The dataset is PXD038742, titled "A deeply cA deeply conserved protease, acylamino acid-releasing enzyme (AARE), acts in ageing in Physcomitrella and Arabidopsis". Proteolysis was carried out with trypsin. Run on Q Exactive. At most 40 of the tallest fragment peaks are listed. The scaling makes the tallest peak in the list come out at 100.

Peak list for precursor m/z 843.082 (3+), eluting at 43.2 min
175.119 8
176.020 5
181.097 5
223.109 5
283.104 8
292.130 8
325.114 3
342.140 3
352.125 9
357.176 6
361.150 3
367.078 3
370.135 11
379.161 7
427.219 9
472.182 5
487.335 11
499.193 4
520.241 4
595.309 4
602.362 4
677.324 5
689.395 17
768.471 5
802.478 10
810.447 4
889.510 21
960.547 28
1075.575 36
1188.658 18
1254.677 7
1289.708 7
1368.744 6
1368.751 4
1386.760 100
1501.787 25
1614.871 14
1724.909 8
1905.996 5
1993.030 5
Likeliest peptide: EGNSFSYQLDPTLDASLSDLAKR
How sure: secure, 99%
PTMs: none
Elemental formula: C109H171N29O40
Bonds covered: 15 of 22
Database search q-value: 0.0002
From protein: Gamma-tubulin complex component (LOC112286005, A0A2K1K833)
Residues whose order the peaks leave open: E1-F5, Y7-Q8, L20-K22
Peak labels: y13 at 1386.760, y10 at 1075.575, y9 at 960.547, y14 at 1501.787, y8 at 889.510, y11 at 1188.658, y6 at 689.395, y15 at 1614.871, y4 at 487.335, b4-H2O at 370.135, y7 at 802.478, internal LDPT at 427.219, y16-H2O at 1724.909, y1 at 175.119, internal YQ at 292.130, b3-H2O at 283.104, y12 at 1289.708, internal SYQ at 379.161, internal QLD at 357.176, y18 at 1993.030, y17 at 1905.996, y5 at 602.362, y13-H2O at 1368.751, internal YQLD at 520.241, internal SYQ-H2O at 361.150